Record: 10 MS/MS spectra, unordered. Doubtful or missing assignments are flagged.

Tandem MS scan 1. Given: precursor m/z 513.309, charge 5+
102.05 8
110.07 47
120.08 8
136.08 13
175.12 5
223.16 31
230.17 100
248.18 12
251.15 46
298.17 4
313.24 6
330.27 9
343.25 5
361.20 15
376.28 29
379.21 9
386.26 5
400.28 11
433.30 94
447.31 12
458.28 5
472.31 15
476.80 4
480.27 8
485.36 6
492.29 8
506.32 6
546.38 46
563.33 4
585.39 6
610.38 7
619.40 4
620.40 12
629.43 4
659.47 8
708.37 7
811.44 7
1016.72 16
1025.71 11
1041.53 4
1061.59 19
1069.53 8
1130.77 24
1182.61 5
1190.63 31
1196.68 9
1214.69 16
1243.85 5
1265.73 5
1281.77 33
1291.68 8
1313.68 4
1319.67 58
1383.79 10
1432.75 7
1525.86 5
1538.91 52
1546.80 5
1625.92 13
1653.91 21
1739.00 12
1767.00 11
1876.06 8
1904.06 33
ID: HLQLAIRNDEELNK(tmt)LLGK(tmt)
Confidence: very strong, 99%
Close rivals: nothing close
Formula: C108[13C]8H198N30[15N]2O32
Residues the ladder does not order: H1-L2, I6-D9
Interpreted peaks: {"376.28": "y(1)", "433.30": "y(2)", "546.38": "y(3)", "659.47": "y(4)", "1016.72": "y(5)", "1130.77": "y(6)", "1243.85": "y(7)", "251.15": "b(2)", "379.21": "b(3)", "492.29": "b(4)", "563.33": "b(5)", "1061.59": "b(9)", "1190.63": "b(10)", "1319.67": "b(11)", "1432.75": "b(12)", "1546.80": "b(13)", "1904.06": "b(14)", "361.20": "b(3)-H2O", "708.37": "b(12)-NH3++", "223.16": "a(2)", "1291.68": "a(11)", "1876.06": "a(14)", "472.31": "internal-NK(tmt)", "585.39": "internal-LNK(tmt)", "102.05": "immonium E", "110.07": "immonium H", "230.17": "whole tag"}

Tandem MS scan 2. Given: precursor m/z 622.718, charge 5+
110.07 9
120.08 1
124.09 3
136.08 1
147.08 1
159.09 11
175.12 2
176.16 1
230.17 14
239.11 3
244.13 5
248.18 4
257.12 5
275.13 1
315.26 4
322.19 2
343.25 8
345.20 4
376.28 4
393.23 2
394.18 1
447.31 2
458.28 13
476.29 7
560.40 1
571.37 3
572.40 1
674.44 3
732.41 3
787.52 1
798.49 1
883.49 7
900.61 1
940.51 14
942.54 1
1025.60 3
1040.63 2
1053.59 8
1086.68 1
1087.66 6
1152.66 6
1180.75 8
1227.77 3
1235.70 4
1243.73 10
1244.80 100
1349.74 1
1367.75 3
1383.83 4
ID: (tmt)-YPIEHGIITNWDDM(ox)EK(tmt)IWHHT
Confidence: moderate, 75%
Close rivals: (tmt)-YPIEHGIITNW(ox)DDMEK(tmt)IWHHT (very weak, 5%); (tmt)-YPIEHGIITNWDDMEK(tmt)IW(ox)HHT (very weak, 5%)
Interpreted peaks under the best match: {"257.12": "y(2)", "394.18": "y(3)", "393.23": "b(1)", "732.41": "b(4)", "1152.66": "b(8)", "1367.75": "b(10)", "239.11": "y(2)-H2O", "1235.70": "b(9)-H2O", "1349.74": "b(10)-H2O", "110.07": "immonium H", "136.08": "immonium Y", "159.09": "immonium W", "230.17": "whole tag"}

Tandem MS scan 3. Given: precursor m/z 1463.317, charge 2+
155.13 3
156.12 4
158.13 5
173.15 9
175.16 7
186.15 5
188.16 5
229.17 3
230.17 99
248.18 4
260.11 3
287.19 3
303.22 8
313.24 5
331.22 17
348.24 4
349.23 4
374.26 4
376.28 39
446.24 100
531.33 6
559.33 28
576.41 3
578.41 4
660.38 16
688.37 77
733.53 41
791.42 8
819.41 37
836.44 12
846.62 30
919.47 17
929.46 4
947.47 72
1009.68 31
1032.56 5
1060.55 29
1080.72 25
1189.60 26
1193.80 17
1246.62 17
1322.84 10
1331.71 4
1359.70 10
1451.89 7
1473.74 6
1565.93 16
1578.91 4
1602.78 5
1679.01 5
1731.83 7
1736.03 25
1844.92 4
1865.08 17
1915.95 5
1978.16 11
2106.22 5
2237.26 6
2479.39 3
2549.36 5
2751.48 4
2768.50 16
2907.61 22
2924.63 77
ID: (tmt)-TDLEMQIEGLNEELAYLK(tmt)K(tmt) picked at isotope +1
Confidence: very strong, 99%
Close rivals: nothing close
Formula: C122[13C]12H221N26[15N]3O40S
Residues the ladder does not order: none
Interpreted peaks: {"376.28": "y(1)", "733.53": "y(2)", "846.62": "y(3)", "1009.68": "y(4)", "1080.72": "y(5)", "1193.80": "y(6)", "1322.84": "y(7)", "1451.89": "y(8)", "1565.93": "y(9)", "1679.01": "y(10)", "1736.03": "y(11)", "1865.08": "y(12)", "1978.16": "y(13)", "2106.22": "y(14)", "2237.26": "y(15)", "2479.39": "y(17)", "331.22": "b(1)", "446.24": "b(2)", "559.33": "b(3)", "688.37": "b(4)", "819.41": "b(5)", "947.47": "b(6)", "1060.55": "b(7)", "1189.60": "b(8)", "1246.62": "b(9)", "1359.70": "b(10)", "1473.74": "b(11)", "1602.78": "b(12)", "1731.83": "b(13)", "1844.92": "b(14)", "1915.95": "b(15)", "2549.36": "b(18)", "929.46": "b(6)-H2O", "303.22": "a(1)", "531.33": "a(3)", "660.38": "a(4)", "791.42": "a(5)", "919.47": "a(6)", "1032.56": "a(7)", "1331.71": "a(10)", "2924.63": "parent", "260.11": "internal-MQ", "230.17": "whole tag"}

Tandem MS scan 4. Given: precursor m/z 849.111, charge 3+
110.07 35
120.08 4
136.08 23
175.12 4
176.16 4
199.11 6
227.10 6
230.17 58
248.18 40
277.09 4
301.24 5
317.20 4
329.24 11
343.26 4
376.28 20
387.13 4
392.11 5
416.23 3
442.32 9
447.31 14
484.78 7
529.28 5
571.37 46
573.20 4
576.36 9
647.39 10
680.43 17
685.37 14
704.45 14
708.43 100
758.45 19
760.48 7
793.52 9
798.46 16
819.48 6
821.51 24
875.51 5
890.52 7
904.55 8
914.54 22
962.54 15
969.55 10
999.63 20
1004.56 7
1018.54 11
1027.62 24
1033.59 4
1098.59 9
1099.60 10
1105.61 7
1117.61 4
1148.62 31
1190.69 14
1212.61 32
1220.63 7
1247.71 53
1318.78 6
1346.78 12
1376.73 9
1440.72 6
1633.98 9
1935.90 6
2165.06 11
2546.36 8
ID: (tmt)-VIEHIM(ox)EDLDTNADK(tmt)QLS
Confidence: very strong, 99%
Close rivals: nothing close
Formula: C103[13C]8H183N25[15N]2O38S
Residues the ladder does not order: E7-D8, K15-S18
Interpreted peaks: {"704.45": "y(4)", "819.48": "y(5)", "890.52": "y(6)", "1004.56": "y(7)", "1105.61": "y(8)", "1220.63": "y(9)", "329.24": "b(1)", "442.32": "b(2)", "571.37": "b(3)", "708.43": "b(4)", "821.51": "b(5)", "484.78": "b(6)++", "1212.61": "b(8)", "1440.72": "b(10)", "904.55": "b(6)-CH4SO", "1033.59": "b(7)-CH4SO", "1148.62": "b(8)-CH4SO", "1376.73": "b(10)-CH4SO", "301.24": "a(1)", "680.43": "a(4)", "793.52": "a(5)", "392.11": "internal-M(ox)ED", "110.07": "immonium H", "230.17": "whole tag"}

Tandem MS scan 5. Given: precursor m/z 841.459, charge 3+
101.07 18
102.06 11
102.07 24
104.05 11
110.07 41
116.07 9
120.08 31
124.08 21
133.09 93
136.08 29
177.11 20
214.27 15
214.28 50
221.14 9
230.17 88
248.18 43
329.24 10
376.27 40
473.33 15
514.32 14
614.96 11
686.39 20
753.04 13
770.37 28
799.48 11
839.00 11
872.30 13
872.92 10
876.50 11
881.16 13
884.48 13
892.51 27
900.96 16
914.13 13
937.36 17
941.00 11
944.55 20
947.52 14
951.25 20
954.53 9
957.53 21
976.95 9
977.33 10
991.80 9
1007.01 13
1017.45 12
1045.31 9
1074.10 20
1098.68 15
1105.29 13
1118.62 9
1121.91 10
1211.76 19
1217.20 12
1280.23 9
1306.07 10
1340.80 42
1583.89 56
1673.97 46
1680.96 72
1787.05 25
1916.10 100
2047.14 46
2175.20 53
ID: no confident match

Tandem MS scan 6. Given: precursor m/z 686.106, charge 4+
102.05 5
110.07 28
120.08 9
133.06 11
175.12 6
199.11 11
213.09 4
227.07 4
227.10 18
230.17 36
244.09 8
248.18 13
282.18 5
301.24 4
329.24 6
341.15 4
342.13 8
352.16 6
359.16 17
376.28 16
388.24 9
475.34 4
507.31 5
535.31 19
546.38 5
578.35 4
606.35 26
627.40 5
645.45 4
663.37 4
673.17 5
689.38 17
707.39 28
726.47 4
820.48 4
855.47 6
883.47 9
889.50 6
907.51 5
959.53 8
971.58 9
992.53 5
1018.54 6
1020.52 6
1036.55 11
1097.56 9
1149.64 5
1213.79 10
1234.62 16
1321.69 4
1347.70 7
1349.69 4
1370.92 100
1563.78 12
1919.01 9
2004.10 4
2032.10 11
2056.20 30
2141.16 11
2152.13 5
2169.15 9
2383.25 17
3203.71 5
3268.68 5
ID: (tmt)-GTFATLSELHC(cam)DK(tmt)LHVDPEN
Confidence: very strong, 99%
Close rivals: nothing close
Formula: C114[13C]8H191N29[15N]2O38S
Residues the ladder does not order: G1-T2, H10-K13, V16-D17, P18-E19
Interpreted peaks: {"133.06": "y(1)", "359.16": "y(3)", "388.24": "b(2)", "535.31": "b(3)", "606.35": "b(4)", "707.39": "b(5)", "820.48": "b(6)", "907.51": "b(7)", "1036.55": "b(8)", "1149.64": "b(9)", "1919.01": "b(13)", "2032.10": "b(14)", "2169.15": "b(15)", "2383.25": "b(17)", "244.09": "y(2)-H2O", "341.15": "y(3)-H2O", "342.13": "y(3)-NH3", "689.38": "b(5)-H2O", "889.50": "b(7)-H2O", "1018.54": "b(8)-H2O", "2152.13": "b(15)-NH3", "507.31": "a(3)", "578.35": "a(4)", "2004.10": "a(14)", "2141.16": "a(15)", "352.16": "internal-HVD", "102.05": "immonium E", "110.07": "immonium H", "120.08": "immonium F", "230.17": "whole tag"}

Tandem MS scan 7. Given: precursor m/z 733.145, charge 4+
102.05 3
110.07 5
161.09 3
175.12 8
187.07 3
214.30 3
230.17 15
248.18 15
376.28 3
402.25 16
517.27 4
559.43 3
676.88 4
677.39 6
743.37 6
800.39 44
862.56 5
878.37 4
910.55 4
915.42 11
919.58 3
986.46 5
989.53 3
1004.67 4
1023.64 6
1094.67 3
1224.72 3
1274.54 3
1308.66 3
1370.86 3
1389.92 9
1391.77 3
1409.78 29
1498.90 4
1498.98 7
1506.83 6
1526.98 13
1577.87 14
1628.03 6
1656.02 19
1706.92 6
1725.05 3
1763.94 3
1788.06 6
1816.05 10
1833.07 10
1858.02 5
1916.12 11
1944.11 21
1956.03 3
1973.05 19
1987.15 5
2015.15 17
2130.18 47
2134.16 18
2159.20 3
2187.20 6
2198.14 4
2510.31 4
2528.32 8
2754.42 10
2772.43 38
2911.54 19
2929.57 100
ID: (tmt)-K(tmt)FQGIK(tmt)HEC(cam)QAN(deam)GPEDLNR
Confidence: very strong, 99%
Close rivals: nothing close
Formula: C118[13C]12H208N33[15N]3O38S
Residues the ladder does not order: K1-Q3, I5-K6, P14-E15, L17-N18
Interpreted peaks: {"175.12": "y(1)", "402.25": "y(3)", "517.27": "y(4)", "743.37": "y(6)", "800.39": "y(7)", "915.42": "y(8)", "986.46": "y(9)", "1274.54": "y(11)", "862.56": "b(3)", "919.58": "b(4)", "1389.92": "b(6)", "1526.98": "b(7)", "1656.02": "b(8)", "1816.05": "b(9)", "1944.11": "b(10)", "2015.15": "b(11)", "2130.18": "b(12)", "2187.20": "b(13)", "2528.32": "b(16)", "2510.31": "b(16)-H2O", "559.43": "a(1)", "1498.98": "a(7)", "1628.03": "a(8)", "1788.06": "a(9)", "1916.12": "a(10)", "1987.15": "a(11)", "2159.20": "a(13)", "2929.57": "parent", "102.05": "immonium E", "110.07": "immonium H", "230.17": "whole tag"}

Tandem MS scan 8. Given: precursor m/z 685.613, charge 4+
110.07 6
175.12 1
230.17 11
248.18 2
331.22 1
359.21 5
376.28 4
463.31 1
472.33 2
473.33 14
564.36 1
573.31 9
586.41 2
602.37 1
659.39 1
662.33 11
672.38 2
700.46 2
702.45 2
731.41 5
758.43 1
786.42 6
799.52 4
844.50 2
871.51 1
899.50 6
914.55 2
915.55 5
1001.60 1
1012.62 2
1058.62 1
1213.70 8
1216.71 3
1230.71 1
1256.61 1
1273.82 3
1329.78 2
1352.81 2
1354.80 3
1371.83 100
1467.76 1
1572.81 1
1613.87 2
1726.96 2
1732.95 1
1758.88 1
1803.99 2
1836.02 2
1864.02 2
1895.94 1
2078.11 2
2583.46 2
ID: (tmt)-ATLSELHC(cam)DK(tmt)LHVDPENFR
Confidence: strong, 90%
Close rivals: nothing close
Formula: C114[13C]8H193N31[15N]2O36S
Residues the ladder does not order: A1-S4, C8-D9, V13-D14, P15-F18
Interpreted peaks: {"175.12": "y(1)", "662.33": "y(5)", "1758.88": "y(12)", "1895.94": "y(13)", "602.37": "b(4)", "731.41": "b(5)", "844.50": "b(6)", "1256.61": "b(9)", "1613.87": "b(10)", "1726.96": "b(11)", "1864.02": "b(12)", "2078.11": "b(14)", "1836.02": "a(12)", "110.07": "immonium H", "230.17": "whole tag"}

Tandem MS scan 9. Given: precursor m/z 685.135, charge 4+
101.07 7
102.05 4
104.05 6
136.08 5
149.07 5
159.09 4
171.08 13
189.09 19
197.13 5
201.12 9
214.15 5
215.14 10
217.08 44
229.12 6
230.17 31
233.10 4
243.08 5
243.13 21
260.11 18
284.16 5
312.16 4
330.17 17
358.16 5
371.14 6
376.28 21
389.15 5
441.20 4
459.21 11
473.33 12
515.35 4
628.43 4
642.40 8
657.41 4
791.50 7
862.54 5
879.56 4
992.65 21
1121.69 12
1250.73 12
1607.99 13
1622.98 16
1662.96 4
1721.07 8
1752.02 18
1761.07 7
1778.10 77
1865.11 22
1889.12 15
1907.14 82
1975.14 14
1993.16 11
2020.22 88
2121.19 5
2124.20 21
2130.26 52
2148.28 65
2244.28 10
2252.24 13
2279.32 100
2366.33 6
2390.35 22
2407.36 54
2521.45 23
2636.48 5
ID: TDLEMQIEGLK(tmt)EELAYLRK(tmt)
Confidence: very strong, 99%
Close rivals: nothing close
Formula: C116[13C]8H207N27[15N]2O37S
Residues the ladder does not order: A15-R18
Interpreted peaks: {"376.28": "y(1)", "879.56": "y(5)", "992.65": "y(6)", "1121.69": "y(7)", "1250.73": "y(8)", "1607.99": "y(9)", "1721.07": "y(10)", "1778.10": "y(11)", "1907.14": "y(12)", "2020.22": "y(13)", "2148.28": "y(14)", "2279.32": "y(15)", "2521.45": "y(17)", "2636.48": "y(18)", "217.08": "b(2)", "330.17": "b(3)", "459.21": "b(4)", "515.35": "y(2)-NH3", "628.43": "y(3)-NH3", "791.50": "y(4)-NH3", "862.54": "y(5)-NH3", "1761.07": "y(11)-NH3", "1889.12": "y(12)-H2O", "2130.26": "y(14)-H2O", "2390.35": "y(16)-H2O", "312.16": "b(3)-H2O", "441.20": "b(4)-H2O", "189.09": "a(2)", "201.12": "internal-DL-CO", "215.14": "internal-LE-CO", "229.12": "internal-DL", "243.13": "internal-LE", "260.11": "internal-MQ", "358.16": "internal-DLE", "371.14": "internal-EMQ-H2O", "389.15": "internal-EMQ", "657.41": "internal-EGLK(tmt)", "101.07": "immonium Q", "102.05": "immonium E", "104.05": "immonium M", "136.08": "immonium Y", "230.17": "whole tag"}

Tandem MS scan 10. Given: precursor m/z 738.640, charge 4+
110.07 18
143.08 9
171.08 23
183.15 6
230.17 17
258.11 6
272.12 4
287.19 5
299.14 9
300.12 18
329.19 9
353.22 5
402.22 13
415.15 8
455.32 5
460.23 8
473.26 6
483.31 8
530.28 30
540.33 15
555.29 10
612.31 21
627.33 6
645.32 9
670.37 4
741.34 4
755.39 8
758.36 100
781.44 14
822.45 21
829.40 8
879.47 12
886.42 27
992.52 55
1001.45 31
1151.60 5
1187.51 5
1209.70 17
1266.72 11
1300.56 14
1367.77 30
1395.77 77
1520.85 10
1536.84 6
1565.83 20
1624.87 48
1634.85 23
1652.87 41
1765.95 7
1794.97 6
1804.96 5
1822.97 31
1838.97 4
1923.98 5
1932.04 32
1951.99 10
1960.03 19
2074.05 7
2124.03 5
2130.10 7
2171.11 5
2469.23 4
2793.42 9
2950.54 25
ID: (tmt)-GPVGPSGPP(ox)GK(tmt)DGTSGHP(ox)GPIGP(ox)P(ox)GPR
Confidence: weak, 60%
Close rivals: (tmt)-GPVGPSGPP(ox)GK(tmt)DGTSGHP(ox)GPIGPP(ox)GP(ox)R (very weak, 5%)
Interpreted peaks under the best match: {"329.19": "y(3)", "555.29": "y(5)", "612.31": "y(6)", "822.45": "y(8)", "879.47": "y(9)", "992.52": "y(10)", "2074.05": "y(19)", "2171.11": "y(20)", "2469.23": "y(24)", "287.19": "b(1)", "483.31": "b(3)", "540.33": "b(4)", "781.44": "b(7)", "1520.85": "b(12)", "1765.95": "b(15)", "1822.97": "b(16)", "1960.03": "b(17)", "2130.10": "b(19)", "1804.96": "b(16)-H2O", "455.32": "a(3)", "1794.97": "a(16)", "1932.04": "a(17)", "299.14": "internal-GPSG", "110.07": "immonium H", "230.17": "whole tag"}

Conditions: Organism(s): Homo sapiens. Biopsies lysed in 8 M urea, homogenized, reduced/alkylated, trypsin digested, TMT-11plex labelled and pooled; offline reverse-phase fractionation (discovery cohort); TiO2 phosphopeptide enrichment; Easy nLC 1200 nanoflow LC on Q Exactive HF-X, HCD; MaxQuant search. The proteins underwent trypsin digestion. Acquisition instrument: Q Exactive HF-X. Processing: isotope clusters collapsed and converted to charge 1; other peaks left as measured.